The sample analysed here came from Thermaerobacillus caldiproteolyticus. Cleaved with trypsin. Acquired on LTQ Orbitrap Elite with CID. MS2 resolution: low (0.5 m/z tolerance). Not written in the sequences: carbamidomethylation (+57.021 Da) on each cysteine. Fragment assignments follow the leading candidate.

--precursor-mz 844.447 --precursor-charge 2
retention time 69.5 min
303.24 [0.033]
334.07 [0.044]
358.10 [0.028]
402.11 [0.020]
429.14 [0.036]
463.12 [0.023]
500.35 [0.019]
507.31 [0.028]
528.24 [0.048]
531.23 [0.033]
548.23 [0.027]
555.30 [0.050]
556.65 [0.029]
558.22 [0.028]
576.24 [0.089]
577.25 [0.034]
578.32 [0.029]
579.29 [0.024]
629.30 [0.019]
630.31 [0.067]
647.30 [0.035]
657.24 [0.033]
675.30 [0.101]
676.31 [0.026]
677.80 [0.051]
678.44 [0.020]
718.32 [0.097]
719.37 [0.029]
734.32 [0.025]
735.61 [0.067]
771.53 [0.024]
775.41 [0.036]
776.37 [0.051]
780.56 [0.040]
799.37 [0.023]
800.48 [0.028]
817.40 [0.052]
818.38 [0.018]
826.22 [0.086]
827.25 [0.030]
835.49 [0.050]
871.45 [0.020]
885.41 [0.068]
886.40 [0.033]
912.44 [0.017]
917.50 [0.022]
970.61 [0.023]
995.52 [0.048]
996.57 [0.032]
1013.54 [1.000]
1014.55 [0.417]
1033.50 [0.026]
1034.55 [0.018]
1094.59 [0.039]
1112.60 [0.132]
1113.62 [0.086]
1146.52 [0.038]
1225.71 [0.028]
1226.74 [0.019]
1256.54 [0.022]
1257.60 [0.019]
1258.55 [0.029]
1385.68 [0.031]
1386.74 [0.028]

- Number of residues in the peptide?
  Length: 14 residues.

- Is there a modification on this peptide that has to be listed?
  No modifications to list.

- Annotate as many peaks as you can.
  y2+ = 303.24, y4+ = 555.30, y5+ = 718.32, y6+ = 817.40, y8+ = 1013.54, y8++ = 507.31, y9+ = 1112.60, y10+ = 1225.71, y11++ = 677.80, b3+ = 334.07, b4+ = 463.12, b5+ = 576.24, b6+ = 675.30, b8+ = 871.45, b9+ = 970.61, b12+ = 1385.68, y6-H2O+ = 799.37, y8-H2O+ = 995.52, y9-H2O+ = 1094.59, b5-H2O+ = 558.22, b6-H2O+ = 657.24, a5+ = 548.23, a6+ = 647.30, prec-H2O++ = 835.49, b5+ isotope = 577.25, b6+ isotope = 676.31, y5+ isotope = 719.37, y6+ isotope = 818.38, y8+ isotope = 1014.55, y9+ isotope = 1113.62, y10+ isotope = 1226.74, b12+ isotope = 1386.74

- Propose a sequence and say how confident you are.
  FADELVPVVYHDRK [99%]